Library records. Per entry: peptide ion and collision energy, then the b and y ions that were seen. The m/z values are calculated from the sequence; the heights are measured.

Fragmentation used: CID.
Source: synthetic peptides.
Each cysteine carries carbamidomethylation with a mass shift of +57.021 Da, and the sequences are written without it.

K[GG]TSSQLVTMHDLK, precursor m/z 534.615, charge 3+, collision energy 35
m/z 671.825 (I 100) (b11(2+))
m/z 744.371 (I 87) (y6)
m/z 260.197 (I 45) (y2)
m/z 759.400 (I 32) (b6)
m/z 643.323 (I 22) (y5)
m/z 646.315 (I 22) (b5)
m/z 629.827 (I 21) (y11(2+))
m/z 843.439 (I 16) (y7)
m/z 372.689 (I 13) (y6(2+))
m/z 512.283 (I 13) (y4)
m/z 728.367 (I 12) (b12(2+))
m/z 422.223 (I 10) (y7(2+))
m/z 680.350 (I 10) (y12(2+))
m/z 380.203 (I 8) (b6(2+))
m/z 480.261 (I 8) (b8(2+))
m/z 858.468 (I 8) (b7)
m/z 344.193 (I 6) (b2)
m/z 518.257 (I 6) (b4)
m/z 375.224 (I 5) (y3)
m/z 478.765 (I 5) (y8(2+))
m/z 429.738 (I 4) (b7(2+))
m/z 586.311 (I 4) (y10(2+))
m/z 614.311 (I 4) (b10(2+))
m/z 431.225 (I 3) (b3)
m/z 956.523 (I 3) (y8)
m/z 322.165 (I 2) (y5(2+))
m/z 323.661 (I 2) (b5(2+))
m/z 959.516 (I 2) (b8)
m/z 1090.556 (I 2) (b9)
m/z 256.645 (I 1) (y4(2+))

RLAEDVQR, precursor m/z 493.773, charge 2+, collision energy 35
m/z 585.299 (I 100) (b5)
m/z 402.246 (I 97) (y3)
m/z 812.426 (I 17) (b7)
m/z 517.273 (I 14) (y4)
m/z 830.437 (I 14) (y7)
m/z 175.119 (I 13) (y1)
m/z 684.367 (I 13) (b6)
m/z 470.272 (I 12) (b4)
m/z 717.353 (I 7) (y6)
m/z 270.192 (I 2) (b2)
m/z 303.178 (I 2) (y2)
m/z 341.230 (I 2) (b3)
m/z 415.722 (I 2) (y7(2+))
m/z 646.315 (I 2) (y5)
m/z 342.687 (I 1) (b6(2+))

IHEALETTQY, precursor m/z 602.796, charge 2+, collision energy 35
m/z 512.235 (I 100) (y4)
m/z 693.357 (I 44) (b6)
m/z 564.314 (I 29) (b5)
m/z 1023.511 (I 25) (b9)
m/z 794.404 (I 23) (b7)
m/z 895.452 (I 19) (b8)
m/z 310.140 (I 15) (y2)
m/z 546.254 (I 13) (y9(2+))
m/z 641.278 (I 12) (y5)
m/z 411.187 (I 11) (y3)
m/z 448.230 (I 9) (b8(2+))
m/z 451.230 (I 6) (b4)
m/z 182.081 (I 5) (y1)
m/z 754.362 (I 4) (y6)
m/z 251.150 (I 3) (b2)
m/z 380.193 (I 3) (b3)
m/z 954.441 (I 2) (y8)
m/z 397.706 (I 1) (b7(2+))

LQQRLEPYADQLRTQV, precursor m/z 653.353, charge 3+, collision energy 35
m/z 595.812 (I 100) (y10(2+))
m/z 806.434 (I 75) (b13(2+))
m/z 920.987 (I 75) (b15(2+))
m/z 856.958 (I 71) (b14(2+))
m/z 550.298 (I 68) (b9(2+))
m/z 728.383 (I 64) (b12(2+))
m/z 768.436 (I 50) (b6)
m/z 858.955 (I 50) (y14(2+))
m/z 503.294 (I 43) (y4)
m/z 859.463 (I 39) (y7)
m/z 514.780 (I 36) (b8(2+))
m/z 639.394 (I 36) (b5)
m/z 671.841 (I 36) (b11(2+))
m/z 607.812 (I 32) (b10(2+))
m/z 616.378 (I 25) (y5)
m/z 930.500 (I 21) (y8)
m/z 433.248 (I 18) (b7(2+))
m/z 547.285 (I 18) (y9(2+))
m/z 865.489 (I 18) (b7)
m/z 384.722 (I 14) (b6(2+))
m/z 716.875 (I 14) (y12(2+))
m/z 744.436 (I 14) (y6)
m/z 794.926 (I 14) (y13(2+))
m/z 246.145 (I 11) (y2)
m/z 347.193 (I 11) (y3)
m/z 526.310 (I 11) (b4)
m/z 922.984 (I 11) (y15(2+))
m/z 242.150 (I 7) (b2)
m/z 372.722 (I 7) (y6(2+))
m/z 430.235 (I 7) (y7(2+))
m/z 465.754 (I 7) (y8(2+))
m/z 1028.552 (I 7) (b8)
m/z 1099.589 (I 7) (b9)
m/z 1190.616 (I 7) (y10)
m/z 370.208 (I 4) (b3)
m/z 1093.564 (I 4) (y9)

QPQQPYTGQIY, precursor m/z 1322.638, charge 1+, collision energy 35
m/z 841.409 (I 100) (y7)
m/z 1141.564 (I 36) (b10)
m/z 1097.526 (I 20) (y9)
m/z 969.468 (I 14) (y8)
m/z 1028.480 (I 10) (b9)
m/z 1194.579 (I 7) (y10)
m/z 900.421 (I 6) (b8)
m/z 581.293 (I 4) (y5)
m/z 843.400 (I 4) (b7)
m/z 742.352 (I 3) (b6)

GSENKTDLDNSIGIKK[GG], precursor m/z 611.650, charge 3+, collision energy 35
m/z 559.356 (I 100) (y4)
m/z 581.255 (I 24) (b11(2+))
m/z 672.440 (I 22) (y5)
m/z 502.335 (I 12) (y3)
m/z 389.251 (I 10) (y2)
m/z 759.472 (I 7) (y6)
m/z 845.400 (I 7) (b8)
m/z 960.427 (I 7) (b9)
m/z 261.156 (I 5) (y1)
m/z 637.797 (I 5) (b12(2+))
m/z 537.739 (I 4) (b10(2+))
m/z 666.307 (I 4) (b13(2+))
m/z 732.316 (I 4) (b7)
m/z 1161.502 (I 4) (b11)
m/z 336.724 (I 3) (y5(2+))
m/z 516.241 (I 3) (b5)
m/z 722.849 (I 3) (b14(2+))
m/z 723.402 (I 3) (y12(2+))
m/z 786.897 (I 3) (b15(2+))
m/z 873.515 (I 3) (y7)
m/z 380.240 (I 2) (y6(2+))
m/z 437.261 (I 2) (y7(2+))
m/z 480.717 (I 2) (b9(2+))
m/z 494.775 (I 2) (y8(2+))
m/z 551.317 (I 2) (y9(2+))
m/z 659.354 (I 2) (y11(2+))
m/z 780.423 (I 2) (y13(2+))
m/z 1074.470 (I 2) (b10)
m/z 388.146 (I 1) (b4)
m/z 617.289 (I 1) (b6)

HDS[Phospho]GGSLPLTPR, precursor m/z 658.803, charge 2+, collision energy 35
m/z 583.356 (I 100) (y5)
m/z 897.515 (I 42) (y9)
m/z 253.093 (I 40) (b2)
m/z 373.219 (I 21) (y3)
m/z 272.172 (I 20) (y2)
m/z 734.250 (I 19) (b7)
m/z 1064.514 (I 18) (y10)
m/z 696.440 (I 16) (y6)
m/z 944.387 (I 13) (b9)
m/z 420.091 (I 8) (b3)
m/z 621.166 (I 8) (b6)
m/z 534.134 (I 7) (b5)
m/z 783.472 (I 7) (y7)
m/z 486.303 (I 5) (y4)
m/z 532.760 (I 5) (y10(2+))
m/z 840.494 (I 5) (y8)
m/z 1045.435 (I 5) (b10)
m/z 367.629 (I 2) (b7(2+))
m/z 416.155 (I 2) (b8(2+))
m/z 523.221 (I 2) (b10(2+))
m/z 590.274 (I 2) (y11(2+))
m/z 1179.541 (I 2) (y11)

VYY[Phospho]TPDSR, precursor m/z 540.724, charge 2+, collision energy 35
m/z 818.308 (I 100) (y6)
m/z 819.296 (I 38) (b6)
m/z 262.151 (I 26) (y2)
m/z 491.189 (I 22) (y7(2+))
m/z 575.278 (I 20) (y5)
m/z 263.139 (I 19) (b2)
m/z 506.169 (I 19) (b3)
m/z 474.231 (I 15) (y4)
m/z 607.216 (I 13) (b4)
m/z 981.371 (I 7) (y7)

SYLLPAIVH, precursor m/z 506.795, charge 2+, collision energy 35
m/z 536.319 (I 100) (y5)
m/z 477.271 (I 63) (b4)
m/z 762.487 (I 61) (y7)
m/z 364.187 (I 39) (b3)
m/z 649.403 (I 37) (y6)
m/z 251.103 (I 30) (b2)
m/z 381.747 (I 3) (y7(2+))
m/z 268.663 (I 2) (y5(2+))
m/z 255.145 (I 1) (y2)
m/z 758.445 (I 1) (b7)